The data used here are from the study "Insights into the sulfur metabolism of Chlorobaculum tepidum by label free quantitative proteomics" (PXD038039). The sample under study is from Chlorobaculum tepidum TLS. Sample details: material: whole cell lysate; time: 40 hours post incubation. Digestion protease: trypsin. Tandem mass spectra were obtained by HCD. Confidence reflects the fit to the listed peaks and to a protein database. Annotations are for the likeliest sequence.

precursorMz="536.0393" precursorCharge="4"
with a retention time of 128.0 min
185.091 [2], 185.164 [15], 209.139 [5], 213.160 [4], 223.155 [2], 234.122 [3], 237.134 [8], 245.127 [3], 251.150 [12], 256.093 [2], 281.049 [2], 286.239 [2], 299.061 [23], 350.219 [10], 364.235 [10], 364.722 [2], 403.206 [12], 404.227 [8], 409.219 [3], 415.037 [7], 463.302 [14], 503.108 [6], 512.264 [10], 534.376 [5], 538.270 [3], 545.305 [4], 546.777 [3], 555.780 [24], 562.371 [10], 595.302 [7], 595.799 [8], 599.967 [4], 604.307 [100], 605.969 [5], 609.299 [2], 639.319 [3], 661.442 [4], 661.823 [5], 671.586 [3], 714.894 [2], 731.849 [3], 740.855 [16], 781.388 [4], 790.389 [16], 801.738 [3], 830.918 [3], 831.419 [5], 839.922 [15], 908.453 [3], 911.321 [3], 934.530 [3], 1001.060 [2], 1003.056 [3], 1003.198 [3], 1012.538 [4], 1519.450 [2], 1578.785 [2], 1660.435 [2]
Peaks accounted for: {"y(3)": 409.219, "y(6)++": 404.227, "y(8)++": 512.264, "y(9)++": 555.780, "y(10)++": 604.307, "y(10)+++": 403.206, "y(11)++": 661.823, "y(13)++": 740.855, "y(14)++": 790.389, "y(15)++": 839.922, "y(16)++": 908.453, "y(16)+++": 605.969, "b(2)": 213.160, "b(4)": 463.302, "b(5)": 562.371, "b(6)": 661.442, "b(9)": 934.530, "y(2)-NH3": 245.127, "y(9)-H2O++": 546.777, "y(10)-H2O++": 595.302, "y(10)-NH3++": 595.799, "y(13)-H2O++": 731.849, "y(14)-H2O++": 781.388, "y(15)-H2O++": 830.918, "y(18)-H2O++": 1012.538, "a(2)": 185.164, "a(5)": 534.376, "int PS": 185.091, "int HV-CO": 209.139, "int LH-CO": 223.155, "int HV": 237.134, "int LH": 251.150, "int LHV": 350.219, "int LLH": 364.235, "y(15)-H2O++ M+1": 831.419}
Candidate: VLLHVVGTDPSTDREIFSR (high, 99%)
Cleavages seen: 11 of 18; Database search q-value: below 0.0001; Species: Chlorobaculum tepidum; Stretches of unproven order: V1-L2, G7-T8, T12-D13, R14-I16, F17-R19